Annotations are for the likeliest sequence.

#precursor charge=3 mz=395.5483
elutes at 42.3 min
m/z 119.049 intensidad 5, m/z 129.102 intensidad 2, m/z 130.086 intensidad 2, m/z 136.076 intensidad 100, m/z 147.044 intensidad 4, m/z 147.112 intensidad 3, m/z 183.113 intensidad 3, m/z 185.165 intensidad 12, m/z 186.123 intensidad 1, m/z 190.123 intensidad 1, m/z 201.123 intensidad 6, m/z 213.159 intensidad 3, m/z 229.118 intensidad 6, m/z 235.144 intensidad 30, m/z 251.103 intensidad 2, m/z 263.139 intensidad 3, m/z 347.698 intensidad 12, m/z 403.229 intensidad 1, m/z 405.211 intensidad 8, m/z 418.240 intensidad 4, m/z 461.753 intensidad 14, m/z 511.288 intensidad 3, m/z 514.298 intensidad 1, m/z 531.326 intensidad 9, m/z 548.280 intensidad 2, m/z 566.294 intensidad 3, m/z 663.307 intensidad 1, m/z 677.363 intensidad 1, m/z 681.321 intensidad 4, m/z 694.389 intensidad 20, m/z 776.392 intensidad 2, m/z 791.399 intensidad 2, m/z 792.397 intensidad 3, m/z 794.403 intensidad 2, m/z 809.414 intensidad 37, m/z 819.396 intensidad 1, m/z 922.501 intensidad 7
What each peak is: 129.102: y1-H2O, 130.086: y1-NH3, 136.076: imm. Y, 147.112: y1, 185.165: internal VL-CO, 201.123: internal LD-CO, 213.159: internal VL, 229.118: internal LD, 235.144: a2, 263.139: b2, 347.698: y5²⁺, 405.211: y6²⁺, 418.240: y3, 461.753: y7²⁺, 511.288: y8²⁺, 514.298: y4-NH3, 531.326: y4, 548.280: internal DYLR, 677.363: y5-NH3, 694.389: y5, 791.399: y6-H2O, 809.414: y6, 922.501: y7
Best match: YVLDYLRDK, probability 0.99
Modified residues: none
Elemental formula: C55H85N13O16
Calculated mass: 1183.6237 Da
Precursor error: -0.6 ppm
Bond coverage: 7 of 8
Observed mass: 1183.623 Da
Order not fixed by the main ion series: R7-D8

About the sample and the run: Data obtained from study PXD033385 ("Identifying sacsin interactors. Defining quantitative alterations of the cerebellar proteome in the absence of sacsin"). Species listed for the study: Homo sapiens and Mus musculus. Experimental condition: strain: C57BL/6; material: cerebellum; genotype: Sacs knockout; extract: whole tissue lysate (8 M urea); method: Orbitrap Exploris 480. The protein sample was treated with trypsin for digestion. Acquired with HCD fragmentation.